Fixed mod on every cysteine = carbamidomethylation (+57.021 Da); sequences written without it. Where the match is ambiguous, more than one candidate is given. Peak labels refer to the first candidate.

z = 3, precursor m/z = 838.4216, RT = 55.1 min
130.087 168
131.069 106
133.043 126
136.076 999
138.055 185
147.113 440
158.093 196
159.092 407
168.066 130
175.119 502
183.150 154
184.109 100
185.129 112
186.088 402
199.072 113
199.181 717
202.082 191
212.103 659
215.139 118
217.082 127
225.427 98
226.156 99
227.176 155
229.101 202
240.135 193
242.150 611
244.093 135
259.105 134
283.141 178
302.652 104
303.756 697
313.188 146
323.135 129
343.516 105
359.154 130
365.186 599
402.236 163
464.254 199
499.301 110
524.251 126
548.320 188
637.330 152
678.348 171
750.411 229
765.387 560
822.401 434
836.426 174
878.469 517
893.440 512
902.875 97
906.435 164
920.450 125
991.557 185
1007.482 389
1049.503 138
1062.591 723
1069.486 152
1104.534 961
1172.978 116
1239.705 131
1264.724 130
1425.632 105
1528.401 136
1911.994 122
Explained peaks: y1 at 147.113 | y3 at 365.186 | y4 at 464.254 | y6 at 678.348 | y7 at 765.387 | y8 at 822.401 | y9 at 893.440 | y10 at 1007.482 | y11 at 1104.534 | b2 at 227.176 | b6 at 637.330 | b7 at 750.411 | b9 at 878.469 | b10 at 991.557 | b11 at 1062.591 | y1-NH3 at 130.087 | y2-NH3++ at 131.069 | a2 at 199.181 | NA-CO internal at 158.093 | PN-CO internal at 184.109 | AL internal at 185.129 | NA internal at 186.088 | SE-H2O internal at 199.072 | PN internal at 212.103 | SE internal at 217.082 | IGA internal at 242.150 | PNA internal at 283.141 | GALA internal at 313.188 | GSDV internal at 359.154
Rank 1: LISGEHIGALAMSEPNAGSDVVSMK
Assignment confidence: 0.99
Modifications: none
Formula: C106H177N29O37S2
Precursor error: +5.1 ppm
Intensity explained: 59%
Bonds covered: 15 of 24
Observed mass: 2512.243 Da

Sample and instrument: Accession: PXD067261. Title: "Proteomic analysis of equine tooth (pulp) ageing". Sample from Equus caballus. Conditions of this sample: material: dental pulp of cheek tooth; extract: guanidine hydrochloride extract. Proteins were cut into peptides with trypsin. Acquired on Q Exactive HF.